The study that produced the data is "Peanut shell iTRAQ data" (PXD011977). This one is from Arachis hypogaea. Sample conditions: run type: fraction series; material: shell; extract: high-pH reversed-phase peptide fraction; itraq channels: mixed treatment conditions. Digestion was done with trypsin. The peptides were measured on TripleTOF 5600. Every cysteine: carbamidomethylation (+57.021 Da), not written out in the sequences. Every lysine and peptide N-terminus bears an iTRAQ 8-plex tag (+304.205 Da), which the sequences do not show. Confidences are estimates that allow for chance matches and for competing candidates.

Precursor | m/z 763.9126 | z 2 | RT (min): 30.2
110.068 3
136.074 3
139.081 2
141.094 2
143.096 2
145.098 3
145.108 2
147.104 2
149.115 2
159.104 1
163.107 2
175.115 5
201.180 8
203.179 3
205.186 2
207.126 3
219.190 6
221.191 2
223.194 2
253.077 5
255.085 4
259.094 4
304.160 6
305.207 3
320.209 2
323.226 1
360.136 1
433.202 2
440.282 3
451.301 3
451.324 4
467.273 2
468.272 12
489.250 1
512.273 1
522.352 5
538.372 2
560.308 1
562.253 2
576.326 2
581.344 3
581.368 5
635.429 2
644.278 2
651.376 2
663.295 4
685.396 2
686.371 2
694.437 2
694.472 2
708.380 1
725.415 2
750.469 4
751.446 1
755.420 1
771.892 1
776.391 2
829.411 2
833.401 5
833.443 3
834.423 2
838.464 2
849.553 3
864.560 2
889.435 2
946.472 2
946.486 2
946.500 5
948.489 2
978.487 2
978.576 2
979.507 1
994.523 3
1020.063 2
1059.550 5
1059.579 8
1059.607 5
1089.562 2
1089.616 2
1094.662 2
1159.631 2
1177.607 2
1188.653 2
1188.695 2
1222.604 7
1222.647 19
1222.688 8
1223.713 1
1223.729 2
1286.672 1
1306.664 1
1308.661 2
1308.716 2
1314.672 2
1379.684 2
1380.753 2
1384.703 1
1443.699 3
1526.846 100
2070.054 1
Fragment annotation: 136.074 is Imm-Y, 304.160 is y2, 433.202 is y3, 440.282 is a1, 468.272 is b1, 562.253 is y4, 581.368 is b2, 663.295 is y5, 694.437 is b3, 755.420 is prec-17^2, 776.391 is y6, 833.401 is y7, 864.560 is b5, 946.486 is y8, 1059.579 is y9, 1526.846 is prec
Candidates, best first:
1. YLLGITEEER, probability 99%
Modifications: only the fixed ones | Elemental formula: C61[13C]7H111N16[15N]O22 | Precursor error: -12.3 ppm | Explained intensity: 41% | Bond coverage: 8 of 9 | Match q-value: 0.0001 | Measured neutral mass: 1525.811 Da | Residues the ladder does not order: E9-R10